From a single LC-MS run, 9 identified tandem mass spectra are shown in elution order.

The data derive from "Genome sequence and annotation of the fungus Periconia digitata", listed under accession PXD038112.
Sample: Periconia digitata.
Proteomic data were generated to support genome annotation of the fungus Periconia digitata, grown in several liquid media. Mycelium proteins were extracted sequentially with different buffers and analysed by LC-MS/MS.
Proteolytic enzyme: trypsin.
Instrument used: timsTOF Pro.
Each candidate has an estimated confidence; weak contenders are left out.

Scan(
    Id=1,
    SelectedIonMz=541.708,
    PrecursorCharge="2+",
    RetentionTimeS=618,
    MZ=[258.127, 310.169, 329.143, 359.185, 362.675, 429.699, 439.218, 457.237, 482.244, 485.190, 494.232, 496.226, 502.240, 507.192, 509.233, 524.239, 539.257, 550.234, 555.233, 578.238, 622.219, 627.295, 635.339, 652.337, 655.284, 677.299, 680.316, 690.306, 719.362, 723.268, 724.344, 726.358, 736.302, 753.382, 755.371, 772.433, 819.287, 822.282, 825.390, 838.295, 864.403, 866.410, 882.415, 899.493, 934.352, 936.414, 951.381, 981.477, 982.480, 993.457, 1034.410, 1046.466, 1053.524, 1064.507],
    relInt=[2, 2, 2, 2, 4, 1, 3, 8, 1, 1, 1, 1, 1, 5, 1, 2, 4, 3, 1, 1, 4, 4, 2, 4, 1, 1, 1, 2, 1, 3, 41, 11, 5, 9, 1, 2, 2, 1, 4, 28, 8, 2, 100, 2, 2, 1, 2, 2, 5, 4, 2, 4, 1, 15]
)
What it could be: {"MIDTDGC[+57.0215]DR": 0.90}
Chemical formula: C40H67N13O18S2 | Calculated monoisotopic mass: 1081.4168 Da | Explained intensity: 13% | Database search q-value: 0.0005
Explained peaks:
y4 507.192
y5 622.219
y6 723.268
y7 838.295
y8-NH3 934.352
y8 951.381
Further peaks fit a co-eluting peptide: TVGTPTSEYK (2+), giving y3 439.218, y5 627.295, y6 724.344, y7 825.390, y8 882.415, y9 981.477

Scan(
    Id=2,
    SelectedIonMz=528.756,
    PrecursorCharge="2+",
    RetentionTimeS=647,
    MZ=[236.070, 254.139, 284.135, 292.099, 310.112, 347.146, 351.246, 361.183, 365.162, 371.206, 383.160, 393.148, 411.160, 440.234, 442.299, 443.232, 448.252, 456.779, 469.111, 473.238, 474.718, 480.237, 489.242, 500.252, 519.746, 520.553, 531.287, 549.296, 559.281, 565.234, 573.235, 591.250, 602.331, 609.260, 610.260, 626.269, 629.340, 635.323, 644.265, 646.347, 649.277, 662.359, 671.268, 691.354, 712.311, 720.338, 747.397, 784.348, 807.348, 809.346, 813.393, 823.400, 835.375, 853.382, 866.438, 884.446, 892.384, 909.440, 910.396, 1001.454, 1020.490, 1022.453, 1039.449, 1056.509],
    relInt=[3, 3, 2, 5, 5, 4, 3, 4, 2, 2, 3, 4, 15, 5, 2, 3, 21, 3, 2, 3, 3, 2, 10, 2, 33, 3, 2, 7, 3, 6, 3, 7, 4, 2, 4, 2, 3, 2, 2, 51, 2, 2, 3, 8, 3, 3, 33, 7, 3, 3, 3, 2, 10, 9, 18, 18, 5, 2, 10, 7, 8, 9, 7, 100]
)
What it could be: {"GDHTPTPFGK": 0.99}
Chemical formula: C47H69N13O15 | Calculated monoisotopic mass: 1055.5036 Da | Explained intensity: 69% | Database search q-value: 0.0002
Explained peaks:
b3-H2O 292.099
b3 310.112
b4-H2O 393.148
b4 411.160
y4 448.252
y9++ 500.252
parent-H2O++ 519.746
y5-H2O 531.287
y5 549.296
b6-H2O 591.250
b6 609.260
y6-NH3 629.340
y6 646.347
y7 747.397
b8-H2O 835.375
b8 853.382
y8-H2O 866.438
y8 884.446
b9-H2O 892.384
b9 910.396
parent 1056.509

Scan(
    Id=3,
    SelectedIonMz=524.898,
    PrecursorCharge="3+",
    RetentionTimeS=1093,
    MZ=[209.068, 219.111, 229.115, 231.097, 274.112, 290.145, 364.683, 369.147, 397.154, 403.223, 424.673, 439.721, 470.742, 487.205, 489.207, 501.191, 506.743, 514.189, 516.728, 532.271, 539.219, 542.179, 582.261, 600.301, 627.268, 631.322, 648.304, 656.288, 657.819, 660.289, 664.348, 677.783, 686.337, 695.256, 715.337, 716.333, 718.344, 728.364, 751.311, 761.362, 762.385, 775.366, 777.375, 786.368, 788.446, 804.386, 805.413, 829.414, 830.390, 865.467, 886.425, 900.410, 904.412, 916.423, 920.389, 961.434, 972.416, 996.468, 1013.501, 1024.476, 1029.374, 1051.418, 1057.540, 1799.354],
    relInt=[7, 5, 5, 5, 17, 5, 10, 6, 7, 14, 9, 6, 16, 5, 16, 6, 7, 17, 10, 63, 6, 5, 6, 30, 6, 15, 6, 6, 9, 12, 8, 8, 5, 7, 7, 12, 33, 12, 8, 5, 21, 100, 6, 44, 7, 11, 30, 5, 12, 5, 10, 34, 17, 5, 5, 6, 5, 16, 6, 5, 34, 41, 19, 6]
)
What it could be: {"EEDWLNADASSAHK": 0.90}
Chemical formula: C66H97N19O26 | Calculated monoisotopic mass: 1571.6852 Da | Explained intensity: 18% | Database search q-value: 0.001
Explained peaks:
a2 231.097
b4-H2O 542.179
y6 600.301
y12++ 657.819
y7 715.337
y8 786.368
y9 900.410
y10-NH3 996.468
y10 1013.501

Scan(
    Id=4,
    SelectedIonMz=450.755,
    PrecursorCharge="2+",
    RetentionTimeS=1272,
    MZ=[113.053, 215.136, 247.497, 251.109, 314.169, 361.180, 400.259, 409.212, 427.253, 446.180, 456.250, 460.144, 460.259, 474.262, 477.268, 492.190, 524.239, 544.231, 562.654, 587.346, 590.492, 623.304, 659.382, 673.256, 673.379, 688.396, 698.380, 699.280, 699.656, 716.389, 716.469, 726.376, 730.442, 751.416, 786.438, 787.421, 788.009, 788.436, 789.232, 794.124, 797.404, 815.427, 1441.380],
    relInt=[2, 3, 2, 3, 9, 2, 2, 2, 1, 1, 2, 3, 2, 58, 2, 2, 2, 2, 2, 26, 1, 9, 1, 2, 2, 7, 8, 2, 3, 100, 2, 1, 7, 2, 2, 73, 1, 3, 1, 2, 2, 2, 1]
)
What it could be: {"LAEILADR": 0.99}
Chemical formula: C39H69N11O13 | Calculated monoisotopic mass: 899.5076 Da | Explained intensity: 77% | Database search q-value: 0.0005
Explained peaks:
b3 314.169
y3 361.180
b4 427.253
y4-H2O 456.250
y4 474.262
y5 587.346
y6-H2O 698.380
y6 716.389
y7 787.421

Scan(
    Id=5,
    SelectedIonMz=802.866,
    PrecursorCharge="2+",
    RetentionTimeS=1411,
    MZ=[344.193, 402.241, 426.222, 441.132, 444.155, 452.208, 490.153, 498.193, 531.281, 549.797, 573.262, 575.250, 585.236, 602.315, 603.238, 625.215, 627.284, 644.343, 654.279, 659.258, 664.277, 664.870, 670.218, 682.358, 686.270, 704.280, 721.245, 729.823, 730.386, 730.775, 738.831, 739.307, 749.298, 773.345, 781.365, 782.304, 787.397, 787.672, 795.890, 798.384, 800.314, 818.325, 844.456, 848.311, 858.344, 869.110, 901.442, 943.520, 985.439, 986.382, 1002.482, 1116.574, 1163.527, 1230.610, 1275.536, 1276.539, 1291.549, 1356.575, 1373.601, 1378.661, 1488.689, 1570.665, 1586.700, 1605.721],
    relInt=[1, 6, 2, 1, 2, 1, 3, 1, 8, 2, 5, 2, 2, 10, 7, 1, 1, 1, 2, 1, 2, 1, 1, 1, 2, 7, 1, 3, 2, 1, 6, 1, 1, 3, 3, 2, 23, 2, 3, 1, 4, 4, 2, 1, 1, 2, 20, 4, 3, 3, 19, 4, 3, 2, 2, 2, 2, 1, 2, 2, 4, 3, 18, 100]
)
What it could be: {"GAMDDLTNGQAEAVGR": 0.99}
Chemical formula: C63H105N21O26S | Calculated monoisotopic mass: 1603.7260 Da | Explained intensity: 40% | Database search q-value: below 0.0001
Explained peaks:
y4 402.241
b5 490.153
y5 531.281
b6-H2O 585.236
y6 602.315
b6 603.238
b7-H2O 686.270
b7 704.280
y14-H2O++ 729.823
y7 730.386
y14++ 738.831
y8 787.397
b8-H2O 800.314
b8 818.325
y9 901.442
b10-NH3 986.382
y10 1002.482
y12 1230.610
b14-NH3 1356.575
b14 1373.601

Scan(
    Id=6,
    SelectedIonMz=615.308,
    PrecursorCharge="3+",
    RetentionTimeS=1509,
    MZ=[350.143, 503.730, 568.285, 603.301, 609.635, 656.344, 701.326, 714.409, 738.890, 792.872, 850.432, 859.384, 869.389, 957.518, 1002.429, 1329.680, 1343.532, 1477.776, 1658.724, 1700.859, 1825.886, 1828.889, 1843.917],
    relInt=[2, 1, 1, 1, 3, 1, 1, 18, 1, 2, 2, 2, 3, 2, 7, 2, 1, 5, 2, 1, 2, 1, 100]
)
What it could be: {"[+42.0106]-TSHFVSWDKPAAGSAIK": 0.90}
Chemical formula: C84H126N22O25 | Calculated monoisotopic mass: 1842.9264 Da | Explained intensity: 87% | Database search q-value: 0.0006
Explained peaks:
b3-H2O 350.143
parent-NH3+++ 609.635
y13-H2O++ 656.344
b6 701.326
y8 714.409
y14++ 738.890
b15++ 792.872
b7-H2O 869.389
y10 957.518
b8 1002.429
y16 1700.859
parent 1843.917

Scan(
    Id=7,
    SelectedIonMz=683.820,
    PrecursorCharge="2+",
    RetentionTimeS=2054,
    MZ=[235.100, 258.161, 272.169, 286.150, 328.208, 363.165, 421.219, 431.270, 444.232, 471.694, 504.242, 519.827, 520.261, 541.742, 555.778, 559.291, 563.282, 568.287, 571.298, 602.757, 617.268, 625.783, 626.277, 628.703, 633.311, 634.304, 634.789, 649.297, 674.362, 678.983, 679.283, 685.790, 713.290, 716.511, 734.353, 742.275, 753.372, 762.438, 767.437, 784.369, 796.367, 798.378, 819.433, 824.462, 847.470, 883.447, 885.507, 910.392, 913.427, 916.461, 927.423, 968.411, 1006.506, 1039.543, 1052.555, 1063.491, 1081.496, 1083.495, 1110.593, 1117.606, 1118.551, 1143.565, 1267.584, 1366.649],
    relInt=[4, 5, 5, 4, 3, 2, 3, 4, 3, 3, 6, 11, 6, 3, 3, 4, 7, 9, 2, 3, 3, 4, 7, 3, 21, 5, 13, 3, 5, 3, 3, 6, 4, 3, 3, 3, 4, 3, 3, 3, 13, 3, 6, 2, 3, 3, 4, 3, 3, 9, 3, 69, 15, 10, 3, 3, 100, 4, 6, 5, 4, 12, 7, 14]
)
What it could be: {"VWLGDYLEEDK": 0.99}
Chemical formula: C63H91N13O21 | Calculated monoisotopic mass: 1365.6452 Da | Explained intensity: 50% | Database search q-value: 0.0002
Explained peaks:
a2 258.161
b2 286.150
b5 571.298
y10-NH3++ 625.783
y5 633.311
y10++ 634.304
b6 734.353
y6 796.367
y8 968.411
y9-H2O 1063.491
y9 1081.496
y10 1267.584
parent 1366.649

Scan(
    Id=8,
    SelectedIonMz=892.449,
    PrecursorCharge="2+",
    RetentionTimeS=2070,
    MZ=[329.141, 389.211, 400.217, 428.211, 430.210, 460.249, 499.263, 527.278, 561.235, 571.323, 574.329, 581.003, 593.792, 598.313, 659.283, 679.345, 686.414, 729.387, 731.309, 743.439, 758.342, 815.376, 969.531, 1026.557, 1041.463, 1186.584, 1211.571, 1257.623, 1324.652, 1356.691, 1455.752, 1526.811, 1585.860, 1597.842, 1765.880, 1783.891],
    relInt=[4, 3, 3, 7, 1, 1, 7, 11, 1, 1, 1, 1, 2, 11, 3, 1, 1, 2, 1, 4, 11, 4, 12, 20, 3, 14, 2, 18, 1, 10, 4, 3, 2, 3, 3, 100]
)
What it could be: {"GEAAVVAC[+57.0215]GPEGLLADVR": 0.99}
Chemical formula: C75H126N22O26S | Calculated monoisotopic mass: 1782.8934 Da | Explained intensity: 91% | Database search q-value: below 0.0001
Explained peaks:
b4 329.141
y3 389.211
a5 400.217
b5 428.211
internal VVAC[+57.0215] 430.210
y4 460.249
b6 527.278
y11++ 593.792
b7 598.313
y6 686.414
y7 743.439
b8 758.342
b9 815.376
y9 969.531
y10 1026.557
b11 1041.463
y11 1186.584
b13 1211.571
y12 1257.623
b14 1324.652
y13 1356.691
y14 1455.752
y15 1526.811
y16 1597.842
parent 1783.891

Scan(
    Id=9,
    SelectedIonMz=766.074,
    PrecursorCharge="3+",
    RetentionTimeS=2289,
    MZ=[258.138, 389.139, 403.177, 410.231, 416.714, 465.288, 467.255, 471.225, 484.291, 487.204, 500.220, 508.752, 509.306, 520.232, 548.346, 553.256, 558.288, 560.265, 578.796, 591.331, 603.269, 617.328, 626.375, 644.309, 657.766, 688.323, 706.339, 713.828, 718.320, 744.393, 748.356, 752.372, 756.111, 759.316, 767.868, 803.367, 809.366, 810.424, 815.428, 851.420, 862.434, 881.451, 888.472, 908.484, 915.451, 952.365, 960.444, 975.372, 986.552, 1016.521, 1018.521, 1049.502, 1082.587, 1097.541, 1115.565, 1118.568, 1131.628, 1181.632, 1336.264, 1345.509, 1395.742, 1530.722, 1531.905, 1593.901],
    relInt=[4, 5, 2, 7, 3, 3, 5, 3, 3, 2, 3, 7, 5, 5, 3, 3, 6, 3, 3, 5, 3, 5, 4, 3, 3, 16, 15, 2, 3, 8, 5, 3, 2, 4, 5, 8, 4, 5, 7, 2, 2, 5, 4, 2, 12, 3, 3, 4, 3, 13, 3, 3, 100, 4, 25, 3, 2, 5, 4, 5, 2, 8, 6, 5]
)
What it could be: {"SLGFDSVPVNVVPVAAQQIAER": 0.90}
Chemical formula: C102H166N28O32 | Calculated monoisotopic mass: 2295.2223 Da | Explained intensity: 48% | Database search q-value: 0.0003
Explained peaks:
b3 258.138
internal PVAAQ 467.255
internal PVNVV 509.306
b5 520.232
y11++ 591.331
b7-H2O 688.323
b7 706.339
y6 744.393
y7 815.428
y10 1082.587
b11-H2O 1097.541
b11 1115.565